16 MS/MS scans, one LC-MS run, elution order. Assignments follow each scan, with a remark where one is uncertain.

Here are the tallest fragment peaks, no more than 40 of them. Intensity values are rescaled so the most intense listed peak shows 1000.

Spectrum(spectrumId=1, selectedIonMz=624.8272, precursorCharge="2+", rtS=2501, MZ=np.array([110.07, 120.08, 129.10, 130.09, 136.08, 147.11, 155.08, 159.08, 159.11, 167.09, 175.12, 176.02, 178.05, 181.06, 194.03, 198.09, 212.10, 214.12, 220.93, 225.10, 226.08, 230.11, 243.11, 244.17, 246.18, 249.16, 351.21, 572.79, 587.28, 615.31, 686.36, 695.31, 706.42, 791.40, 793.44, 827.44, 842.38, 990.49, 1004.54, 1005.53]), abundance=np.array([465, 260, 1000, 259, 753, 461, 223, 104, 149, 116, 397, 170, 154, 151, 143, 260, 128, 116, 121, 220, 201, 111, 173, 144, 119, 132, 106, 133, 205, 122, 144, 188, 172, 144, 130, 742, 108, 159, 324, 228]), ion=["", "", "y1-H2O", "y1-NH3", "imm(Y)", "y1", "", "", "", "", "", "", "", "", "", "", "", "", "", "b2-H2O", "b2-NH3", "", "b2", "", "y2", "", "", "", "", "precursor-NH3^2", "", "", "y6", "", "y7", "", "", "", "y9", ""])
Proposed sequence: QNPNSPLYSVK isolated at M+2
P(correct): 99%
Cleavages seen: 5 of 10; Stretches of unproven order: Q1-N2, P3-N4, P6-S9

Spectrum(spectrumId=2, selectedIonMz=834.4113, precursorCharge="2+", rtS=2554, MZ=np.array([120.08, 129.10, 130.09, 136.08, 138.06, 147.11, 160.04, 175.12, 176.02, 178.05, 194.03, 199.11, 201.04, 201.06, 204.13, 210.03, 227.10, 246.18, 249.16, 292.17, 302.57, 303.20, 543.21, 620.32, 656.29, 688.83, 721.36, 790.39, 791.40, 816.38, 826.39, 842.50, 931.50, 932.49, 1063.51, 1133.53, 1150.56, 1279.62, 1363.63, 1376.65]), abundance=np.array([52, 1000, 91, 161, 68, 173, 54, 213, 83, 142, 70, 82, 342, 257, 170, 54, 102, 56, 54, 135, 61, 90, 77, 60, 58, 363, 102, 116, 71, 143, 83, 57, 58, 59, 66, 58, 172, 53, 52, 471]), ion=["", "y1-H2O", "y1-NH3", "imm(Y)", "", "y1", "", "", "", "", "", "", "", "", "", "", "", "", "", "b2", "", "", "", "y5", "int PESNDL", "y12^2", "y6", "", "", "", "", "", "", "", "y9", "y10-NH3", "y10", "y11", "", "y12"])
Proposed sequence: YKPESNDLTSE(cam)SIK
P(correct): 70%

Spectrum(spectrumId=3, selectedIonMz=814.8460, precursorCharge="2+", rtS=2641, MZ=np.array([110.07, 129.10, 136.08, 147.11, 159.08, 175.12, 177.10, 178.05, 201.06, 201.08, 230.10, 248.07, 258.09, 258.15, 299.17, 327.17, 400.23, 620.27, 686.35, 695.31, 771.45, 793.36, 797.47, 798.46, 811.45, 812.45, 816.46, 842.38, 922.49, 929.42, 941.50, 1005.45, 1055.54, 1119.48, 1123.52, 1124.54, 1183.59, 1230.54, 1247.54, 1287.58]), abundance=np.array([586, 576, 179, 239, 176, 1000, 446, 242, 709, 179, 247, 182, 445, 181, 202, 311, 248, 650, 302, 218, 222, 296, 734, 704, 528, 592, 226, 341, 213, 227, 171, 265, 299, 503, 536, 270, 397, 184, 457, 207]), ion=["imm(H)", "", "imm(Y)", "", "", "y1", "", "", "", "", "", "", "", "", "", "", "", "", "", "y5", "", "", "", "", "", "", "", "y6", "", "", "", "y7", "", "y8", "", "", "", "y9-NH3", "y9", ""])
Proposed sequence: (carb)-NSHQNYFYQNDR
P(correct): 70%

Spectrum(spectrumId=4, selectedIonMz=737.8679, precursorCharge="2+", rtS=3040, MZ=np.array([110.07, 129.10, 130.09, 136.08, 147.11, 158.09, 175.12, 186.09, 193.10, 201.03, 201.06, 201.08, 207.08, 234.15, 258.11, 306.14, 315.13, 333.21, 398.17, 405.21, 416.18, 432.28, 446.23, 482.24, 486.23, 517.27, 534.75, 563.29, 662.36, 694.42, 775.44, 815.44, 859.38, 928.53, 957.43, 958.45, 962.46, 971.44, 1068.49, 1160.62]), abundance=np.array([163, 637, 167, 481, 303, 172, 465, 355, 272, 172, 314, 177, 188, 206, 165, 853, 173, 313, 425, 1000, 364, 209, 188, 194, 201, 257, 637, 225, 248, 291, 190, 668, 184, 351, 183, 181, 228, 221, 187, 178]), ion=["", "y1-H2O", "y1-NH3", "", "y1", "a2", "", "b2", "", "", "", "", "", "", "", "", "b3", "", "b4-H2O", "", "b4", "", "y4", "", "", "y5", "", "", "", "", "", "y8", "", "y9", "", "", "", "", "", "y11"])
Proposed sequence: (cam)-AGETMIGLQAGQNK
P(correct): 70%

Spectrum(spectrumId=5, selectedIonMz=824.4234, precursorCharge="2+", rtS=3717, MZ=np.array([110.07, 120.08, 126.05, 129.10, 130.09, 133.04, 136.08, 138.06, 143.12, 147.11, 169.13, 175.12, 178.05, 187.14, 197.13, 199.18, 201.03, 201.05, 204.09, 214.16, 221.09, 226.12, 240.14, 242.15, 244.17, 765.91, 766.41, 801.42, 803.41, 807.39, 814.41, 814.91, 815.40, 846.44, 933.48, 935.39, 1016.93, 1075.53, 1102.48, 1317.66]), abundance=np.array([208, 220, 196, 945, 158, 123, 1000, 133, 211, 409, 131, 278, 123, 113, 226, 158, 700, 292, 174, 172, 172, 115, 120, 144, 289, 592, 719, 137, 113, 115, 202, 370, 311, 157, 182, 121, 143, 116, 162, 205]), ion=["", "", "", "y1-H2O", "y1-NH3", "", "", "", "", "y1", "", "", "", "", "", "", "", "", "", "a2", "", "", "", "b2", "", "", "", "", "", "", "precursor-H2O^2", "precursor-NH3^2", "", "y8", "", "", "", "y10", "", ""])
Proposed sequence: QLLSETQGLNSDNVK isolated at M+2
P(correct): 55%

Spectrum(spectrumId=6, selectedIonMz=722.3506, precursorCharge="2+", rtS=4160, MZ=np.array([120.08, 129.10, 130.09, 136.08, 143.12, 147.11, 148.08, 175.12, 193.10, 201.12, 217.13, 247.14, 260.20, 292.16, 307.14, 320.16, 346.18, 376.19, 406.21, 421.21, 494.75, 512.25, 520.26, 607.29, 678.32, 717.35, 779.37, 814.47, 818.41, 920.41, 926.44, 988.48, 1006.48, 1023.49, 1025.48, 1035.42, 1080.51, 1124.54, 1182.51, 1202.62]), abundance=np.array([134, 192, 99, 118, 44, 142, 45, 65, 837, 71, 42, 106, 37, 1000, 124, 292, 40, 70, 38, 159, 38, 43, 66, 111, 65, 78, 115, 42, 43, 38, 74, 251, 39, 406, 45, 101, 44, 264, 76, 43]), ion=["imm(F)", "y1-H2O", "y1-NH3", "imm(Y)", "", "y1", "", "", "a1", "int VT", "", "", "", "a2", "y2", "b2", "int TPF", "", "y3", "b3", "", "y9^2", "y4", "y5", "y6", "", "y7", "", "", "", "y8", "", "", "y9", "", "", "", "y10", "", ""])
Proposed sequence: (cam)-YVTPFTASNVC(cam)K
P(correct): 70%

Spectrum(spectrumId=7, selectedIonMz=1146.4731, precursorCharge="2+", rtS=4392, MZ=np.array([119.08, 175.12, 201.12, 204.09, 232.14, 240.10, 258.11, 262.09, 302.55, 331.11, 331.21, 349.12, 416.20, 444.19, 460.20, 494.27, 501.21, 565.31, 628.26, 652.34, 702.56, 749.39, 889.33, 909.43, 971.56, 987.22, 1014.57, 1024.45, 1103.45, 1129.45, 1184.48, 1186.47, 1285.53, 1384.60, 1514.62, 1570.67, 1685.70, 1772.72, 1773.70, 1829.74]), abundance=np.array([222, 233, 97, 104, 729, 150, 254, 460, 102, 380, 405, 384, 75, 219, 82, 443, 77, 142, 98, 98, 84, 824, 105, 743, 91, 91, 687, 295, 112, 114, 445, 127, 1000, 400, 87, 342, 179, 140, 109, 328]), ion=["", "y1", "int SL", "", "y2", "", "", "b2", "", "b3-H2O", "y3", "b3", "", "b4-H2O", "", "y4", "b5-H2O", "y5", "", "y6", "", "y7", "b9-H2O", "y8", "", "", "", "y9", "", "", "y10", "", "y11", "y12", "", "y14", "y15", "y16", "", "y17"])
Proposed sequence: TC(cam)SLGSDGEVTC(cam)DC(cam)PSAYVGR isolated at M+1
P(correct): 99%
Cleavages seen: 18 of 20; Stretches of unproven order: T1-C2, G8-E9

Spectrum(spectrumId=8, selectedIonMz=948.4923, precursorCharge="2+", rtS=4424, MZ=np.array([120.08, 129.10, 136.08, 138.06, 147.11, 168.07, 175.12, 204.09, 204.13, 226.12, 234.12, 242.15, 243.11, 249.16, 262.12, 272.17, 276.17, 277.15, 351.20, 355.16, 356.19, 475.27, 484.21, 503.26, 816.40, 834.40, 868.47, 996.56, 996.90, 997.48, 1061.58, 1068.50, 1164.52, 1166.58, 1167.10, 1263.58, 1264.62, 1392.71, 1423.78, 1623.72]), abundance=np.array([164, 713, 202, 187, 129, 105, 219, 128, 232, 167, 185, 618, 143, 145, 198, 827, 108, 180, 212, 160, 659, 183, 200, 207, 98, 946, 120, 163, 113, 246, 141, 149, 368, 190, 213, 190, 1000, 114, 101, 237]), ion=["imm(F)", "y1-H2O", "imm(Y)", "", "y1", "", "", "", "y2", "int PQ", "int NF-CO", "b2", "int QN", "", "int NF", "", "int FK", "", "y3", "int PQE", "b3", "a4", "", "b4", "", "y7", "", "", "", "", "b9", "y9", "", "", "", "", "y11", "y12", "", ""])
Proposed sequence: IQNFKPVAYPQEEFGK isolated at M+1
P(correct): 99%
Cleavages seen: 9 of 15; Stretches of unproven order: I1-Q2, P6-V7, A8-Y9, P10-E13

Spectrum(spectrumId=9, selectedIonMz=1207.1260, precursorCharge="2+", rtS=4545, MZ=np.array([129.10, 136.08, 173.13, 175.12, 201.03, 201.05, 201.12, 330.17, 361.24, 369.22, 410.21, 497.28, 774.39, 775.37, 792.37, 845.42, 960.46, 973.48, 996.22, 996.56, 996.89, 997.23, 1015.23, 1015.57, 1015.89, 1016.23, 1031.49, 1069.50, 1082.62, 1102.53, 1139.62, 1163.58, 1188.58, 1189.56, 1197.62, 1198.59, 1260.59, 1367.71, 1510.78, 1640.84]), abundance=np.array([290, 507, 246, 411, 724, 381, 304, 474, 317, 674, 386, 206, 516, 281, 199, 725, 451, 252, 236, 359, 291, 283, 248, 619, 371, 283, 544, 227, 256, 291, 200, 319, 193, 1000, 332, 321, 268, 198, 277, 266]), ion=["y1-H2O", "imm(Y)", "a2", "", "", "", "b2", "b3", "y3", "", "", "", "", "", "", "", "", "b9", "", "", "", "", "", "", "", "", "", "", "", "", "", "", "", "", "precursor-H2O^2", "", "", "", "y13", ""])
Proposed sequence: SLEVSEEKATLKEEEYSVTLK isolated at M+1
P(correct): 65%

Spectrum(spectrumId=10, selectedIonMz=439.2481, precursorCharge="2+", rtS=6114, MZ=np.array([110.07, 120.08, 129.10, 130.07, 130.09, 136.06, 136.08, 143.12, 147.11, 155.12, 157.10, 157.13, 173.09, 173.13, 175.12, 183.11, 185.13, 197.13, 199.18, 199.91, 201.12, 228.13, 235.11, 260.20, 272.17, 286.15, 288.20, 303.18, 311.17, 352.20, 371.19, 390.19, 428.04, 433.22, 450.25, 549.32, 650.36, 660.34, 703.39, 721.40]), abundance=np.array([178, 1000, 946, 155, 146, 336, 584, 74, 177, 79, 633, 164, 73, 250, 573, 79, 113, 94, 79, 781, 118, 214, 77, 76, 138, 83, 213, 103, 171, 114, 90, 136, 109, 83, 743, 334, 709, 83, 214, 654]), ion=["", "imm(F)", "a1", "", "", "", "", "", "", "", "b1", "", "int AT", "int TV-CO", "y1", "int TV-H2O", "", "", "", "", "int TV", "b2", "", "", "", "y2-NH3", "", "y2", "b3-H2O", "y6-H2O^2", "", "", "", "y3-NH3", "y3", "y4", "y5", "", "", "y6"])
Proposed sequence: (carb)-LATVFQR
P(correct): 90%
Cleavages seen: 6 of 6; Stretches of unproven order: none

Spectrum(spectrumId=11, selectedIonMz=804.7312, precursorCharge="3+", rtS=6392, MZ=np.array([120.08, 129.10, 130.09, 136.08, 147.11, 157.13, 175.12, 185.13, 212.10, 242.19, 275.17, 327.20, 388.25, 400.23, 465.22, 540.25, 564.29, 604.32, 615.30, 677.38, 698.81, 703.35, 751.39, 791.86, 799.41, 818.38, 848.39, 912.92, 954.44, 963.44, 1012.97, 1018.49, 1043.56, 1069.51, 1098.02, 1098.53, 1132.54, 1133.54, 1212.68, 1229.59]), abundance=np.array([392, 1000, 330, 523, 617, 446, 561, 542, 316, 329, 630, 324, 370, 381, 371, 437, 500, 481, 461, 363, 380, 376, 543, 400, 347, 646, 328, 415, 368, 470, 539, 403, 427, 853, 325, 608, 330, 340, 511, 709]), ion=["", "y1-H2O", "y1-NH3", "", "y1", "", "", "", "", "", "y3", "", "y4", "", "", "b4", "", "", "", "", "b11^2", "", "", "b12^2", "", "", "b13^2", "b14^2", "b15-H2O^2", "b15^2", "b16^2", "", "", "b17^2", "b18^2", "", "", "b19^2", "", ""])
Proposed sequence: (cam)-RNPDQDREAQEWIETVLGAK
P(correct): 30%
Lower-ranked matches: RNPD(cam)QDREAQEWIETVLGAK, 25%
Positional isomers that this scan does not fully resolve.

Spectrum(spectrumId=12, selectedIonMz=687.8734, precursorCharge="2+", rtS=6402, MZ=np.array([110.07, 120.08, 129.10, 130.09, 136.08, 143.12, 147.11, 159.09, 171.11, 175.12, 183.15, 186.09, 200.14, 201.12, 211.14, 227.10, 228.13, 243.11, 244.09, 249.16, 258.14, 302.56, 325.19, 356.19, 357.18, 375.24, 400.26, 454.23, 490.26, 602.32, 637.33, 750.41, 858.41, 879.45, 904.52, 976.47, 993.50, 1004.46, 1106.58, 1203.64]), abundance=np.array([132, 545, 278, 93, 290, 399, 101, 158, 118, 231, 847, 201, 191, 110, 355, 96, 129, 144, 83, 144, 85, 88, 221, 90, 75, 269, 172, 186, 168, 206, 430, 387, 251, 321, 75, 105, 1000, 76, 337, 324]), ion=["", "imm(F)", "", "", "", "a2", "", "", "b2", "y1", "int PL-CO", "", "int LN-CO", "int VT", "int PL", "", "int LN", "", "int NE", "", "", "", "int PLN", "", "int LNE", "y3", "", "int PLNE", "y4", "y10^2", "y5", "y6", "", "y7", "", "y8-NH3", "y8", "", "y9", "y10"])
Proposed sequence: AVPLNELFDVTR isolated at M+1
P(correct): 99%
Cleavages seen: 9 of 11; Stretches of unproven order: A1-V2, V10-T11

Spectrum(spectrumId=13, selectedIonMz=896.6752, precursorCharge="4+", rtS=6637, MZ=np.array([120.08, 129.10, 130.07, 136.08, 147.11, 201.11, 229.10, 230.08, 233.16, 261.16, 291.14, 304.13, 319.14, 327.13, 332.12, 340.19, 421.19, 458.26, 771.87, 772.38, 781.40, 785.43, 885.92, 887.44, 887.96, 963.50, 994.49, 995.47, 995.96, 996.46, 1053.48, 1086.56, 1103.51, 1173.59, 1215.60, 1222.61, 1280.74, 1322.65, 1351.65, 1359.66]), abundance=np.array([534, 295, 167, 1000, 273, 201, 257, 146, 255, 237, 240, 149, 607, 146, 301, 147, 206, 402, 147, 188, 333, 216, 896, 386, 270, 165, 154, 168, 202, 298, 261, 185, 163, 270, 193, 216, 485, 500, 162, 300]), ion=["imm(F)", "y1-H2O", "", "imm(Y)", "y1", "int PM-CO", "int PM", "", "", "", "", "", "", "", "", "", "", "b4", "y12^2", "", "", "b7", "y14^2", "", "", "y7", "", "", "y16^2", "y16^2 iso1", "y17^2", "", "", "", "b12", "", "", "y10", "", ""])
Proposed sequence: KTDIPMVGTGSQYVDGYPMGYPFDRPVYWDK isolated at M+1
P(correct): 90%
Cleavages seen: 10 of 30; Stretches of unproven order: K1-I4, P5-V7, G8-Q12, Y13-V14, G16-Y17, P18-M19, G20-Y21, P22-D24, R25-D30

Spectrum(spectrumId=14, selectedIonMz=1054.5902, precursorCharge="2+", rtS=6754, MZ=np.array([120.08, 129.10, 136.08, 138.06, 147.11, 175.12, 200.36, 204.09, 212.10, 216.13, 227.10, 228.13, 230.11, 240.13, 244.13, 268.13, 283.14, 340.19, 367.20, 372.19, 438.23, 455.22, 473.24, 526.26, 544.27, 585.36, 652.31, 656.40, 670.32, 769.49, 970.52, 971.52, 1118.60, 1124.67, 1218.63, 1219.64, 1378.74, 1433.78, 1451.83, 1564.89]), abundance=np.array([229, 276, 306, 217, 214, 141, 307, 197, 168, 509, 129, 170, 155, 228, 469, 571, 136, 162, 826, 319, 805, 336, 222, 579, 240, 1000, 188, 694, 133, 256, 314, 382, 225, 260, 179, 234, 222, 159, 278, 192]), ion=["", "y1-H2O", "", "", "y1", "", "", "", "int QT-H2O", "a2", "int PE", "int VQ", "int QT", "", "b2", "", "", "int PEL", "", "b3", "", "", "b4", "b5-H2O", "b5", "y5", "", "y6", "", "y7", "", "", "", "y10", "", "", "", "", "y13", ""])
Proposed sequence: (cam)-SVQTAINNVNQIIAPELVK
P(correct): 65%

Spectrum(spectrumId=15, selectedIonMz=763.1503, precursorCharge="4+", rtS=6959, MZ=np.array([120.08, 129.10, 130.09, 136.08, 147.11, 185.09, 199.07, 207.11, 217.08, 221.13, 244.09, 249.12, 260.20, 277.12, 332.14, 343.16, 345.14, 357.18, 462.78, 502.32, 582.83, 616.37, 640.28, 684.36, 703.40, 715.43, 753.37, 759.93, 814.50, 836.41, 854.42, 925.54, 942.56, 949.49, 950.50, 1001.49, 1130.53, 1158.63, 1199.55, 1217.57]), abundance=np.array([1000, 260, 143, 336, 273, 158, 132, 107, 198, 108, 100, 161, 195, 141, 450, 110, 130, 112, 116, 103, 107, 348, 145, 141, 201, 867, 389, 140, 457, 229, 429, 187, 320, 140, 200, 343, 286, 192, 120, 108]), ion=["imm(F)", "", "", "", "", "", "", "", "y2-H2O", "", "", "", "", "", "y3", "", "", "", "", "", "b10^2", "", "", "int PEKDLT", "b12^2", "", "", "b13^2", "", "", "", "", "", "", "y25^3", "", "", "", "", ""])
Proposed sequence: KAFEPVHELLLQLLSEGEPEKDLTPSE isolated at M+1
P(correct): 60%

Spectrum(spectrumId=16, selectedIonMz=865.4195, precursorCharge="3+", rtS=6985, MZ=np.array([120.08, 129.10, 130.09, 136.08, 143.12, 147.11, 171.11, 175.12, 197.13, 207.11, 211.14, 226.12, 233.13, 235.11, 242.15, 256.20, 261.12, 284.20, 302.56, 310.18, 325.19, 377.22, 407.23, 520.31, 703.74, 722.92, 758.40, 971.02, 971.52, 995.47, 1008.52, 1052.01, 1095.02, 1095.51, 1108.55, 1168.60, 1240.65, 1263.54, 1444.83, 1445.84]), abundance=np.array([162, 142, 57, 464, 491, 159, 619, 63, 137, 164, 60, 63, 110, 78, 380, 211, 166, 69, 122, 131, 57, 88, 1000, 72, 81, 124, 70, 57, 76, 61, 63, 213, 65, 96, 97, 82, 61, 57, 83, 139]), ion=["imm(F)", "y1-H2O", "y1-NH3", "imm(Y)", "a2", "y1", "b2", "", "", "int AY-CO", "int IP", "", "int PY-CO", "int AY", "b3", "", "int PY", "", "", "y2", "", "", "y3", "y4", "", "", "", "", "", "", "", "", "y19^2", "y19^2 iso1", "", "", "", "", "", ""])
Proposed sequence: VAAYSGFDVFC(cam)HALESFTAIPYK isolated at M+1
P(correct): 90%
Cleavages seen: 7 of 22; Stretches of unproven order: V1-A2, S5-A19

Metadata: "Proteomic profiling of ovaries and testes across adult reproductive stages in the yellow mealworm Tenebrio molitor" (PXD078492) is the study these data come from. The origin of the sample is Tenebrio molitor. Gonad proteins digested to peptides; EASY-nLC 1200 with C18 trap and 15 cm analytical column, 120-min gradient, Q Exactive HF, data-dependent acquisition. Recorded for this sample: material: ovary; time: 1 days post-eclosion. Digestion: trypsin. Precursors were fragmented using HCD; instrument: Q Exactive HF.